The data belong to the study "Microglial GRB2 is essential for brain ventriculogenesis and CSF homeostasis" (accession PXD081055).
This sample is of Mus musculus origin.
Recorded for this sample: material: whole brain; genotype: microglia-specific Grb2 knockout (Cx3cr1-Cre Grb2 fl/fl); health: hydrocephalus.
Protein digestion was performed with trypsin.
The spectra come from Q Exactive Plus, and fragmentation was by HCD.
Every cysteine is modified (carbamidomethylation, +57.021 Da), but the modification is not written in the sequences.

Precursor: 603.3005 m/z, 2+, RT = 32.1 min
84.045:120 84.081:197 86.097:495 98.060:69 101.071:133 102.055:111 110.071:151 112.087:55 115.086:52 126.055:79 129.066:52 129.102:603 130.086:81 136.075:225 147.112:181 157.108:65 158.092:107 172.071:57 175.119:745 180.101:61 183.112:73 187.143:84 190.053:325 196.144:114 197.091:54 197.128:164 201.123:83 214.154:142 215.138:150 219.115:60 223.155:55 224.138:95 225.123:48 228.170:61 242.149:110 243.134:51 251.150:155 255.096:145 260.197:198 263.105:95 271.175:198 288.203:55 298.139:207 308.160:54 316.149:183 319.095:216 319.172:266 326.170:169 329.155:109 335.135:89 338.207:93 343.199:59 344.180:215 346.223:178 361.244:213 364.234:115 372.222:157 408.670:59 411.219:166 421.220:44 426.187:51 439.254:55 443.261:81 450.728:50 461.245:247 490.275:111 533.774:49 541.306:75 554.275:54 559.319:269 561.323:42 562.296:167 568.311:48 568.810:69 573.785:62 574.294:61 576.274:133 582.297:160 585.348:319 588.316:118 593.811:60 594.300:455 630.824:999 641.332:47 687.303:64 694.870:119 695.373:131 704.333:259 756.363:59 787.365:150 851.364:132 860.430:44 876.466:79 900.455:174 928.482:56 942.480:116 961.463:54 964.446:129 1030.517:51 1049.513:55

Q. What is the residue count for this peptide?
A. The peptide has 10 residues.

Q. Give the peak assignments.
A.
y1 175.119
L/I immonium 86.097
parent-H2O++ 594.300
y6 704.333
y4 461.245
y8-CH4SO 900.455
y7-CH4SO 787.365
a2 214.154
a1 101.071
y5 576.274
y7 851.364
y8 964.446
Q-NH3 immonium 84.045
b2 242.149
y1-NH3 158.092
b2-H2O 224.138
b3-NH3 338.207
y1-H2O 157.108
y6-NH3 687.303
R-NH3 immonium 112.087
y7++ 426.187
b2-NH3 225.123

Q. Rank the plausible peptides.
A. QLLM(ox)QDGTQR 0.99

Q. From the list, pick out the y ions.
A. y1, y4, y5, y6, y7 and y8.

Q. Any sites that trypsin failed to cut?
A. None.

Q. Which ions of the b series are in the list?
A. b2.